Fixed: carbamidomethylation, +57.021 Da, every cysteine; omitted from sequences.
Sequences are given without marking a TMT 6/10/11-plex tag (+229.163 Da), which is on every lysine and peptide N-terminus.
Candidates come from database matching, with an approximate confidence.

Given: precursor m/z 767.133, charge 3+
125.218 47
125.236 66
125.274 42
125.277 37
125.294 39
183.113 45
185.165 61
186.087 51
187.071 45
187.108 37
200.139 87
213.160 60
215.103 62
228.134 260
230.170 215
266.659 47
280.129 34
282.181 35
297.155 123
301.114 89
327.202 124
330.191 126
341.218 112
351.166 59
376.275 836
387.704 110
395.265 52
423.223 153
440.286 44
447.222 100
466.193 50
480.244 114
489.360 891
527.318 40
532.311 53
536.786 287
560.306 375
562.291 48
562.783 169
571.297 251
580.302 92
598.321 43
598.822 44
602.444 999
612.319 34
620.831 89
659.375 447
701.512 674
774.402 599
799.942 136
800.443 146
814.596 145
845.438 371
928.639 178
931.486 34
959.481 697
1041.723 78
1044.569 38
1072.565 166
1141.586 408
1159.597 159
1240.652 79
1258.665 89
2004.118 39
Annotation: 376.275 y1 +K, 489.360 y2 +I, 602.444 y3 +I, 701.512 y4 +V, 814.596 y5 +L, 928.639 y6 +N, 1041.723 y7 +L, 447.222 b2 +GC, 560.306 b3 +I, 659.375 b4 +V, 774.402 b5 +D, 845.438 b6 +A, 959.481 b7 +N, 1072.565 b8 +L, 1159.597 b9 +S, 1258.665 b10 +V, 1141.586 b9-H2O, 1240.652 b10-H2O, 532.311 a3, 931.486 a7, 1044.569 a8, 185.165 int. IV-CO, 186.087 int. AN, 187.071 int. DA, 187.108 int. SV, 200.139 int. NL-CO, 213.160 int. IV, 215.103 int. VD, 228.134 int. NL, 301.114 int. DAN, 327.202 int. VLN, 341.218 int. LNL, 440.286 int. VLNL, 230.170 cleaved tag
Candidate peptides:
1. GCIVDANLSVLNLVIIK: almost certain
PTMs: only the fixed ones
Formula: C98[13C]8H185N23[15N]2O28S
Calculated mass: 2298.3751 Da
Bonds covered: 15 of 16
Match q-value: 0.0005
Precursor neutral mass: 2298.377 Da
Residues the ladder does not order: G1-C2

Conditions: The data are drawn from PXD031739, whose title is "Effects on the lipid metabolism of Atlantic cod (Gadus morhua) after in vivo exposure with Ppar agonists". The biological material was derived from Gadus morhua. Digestion was done with trypsin. The peptide ions were fragmented by HCD; the mass spectrometer was Q Exactive.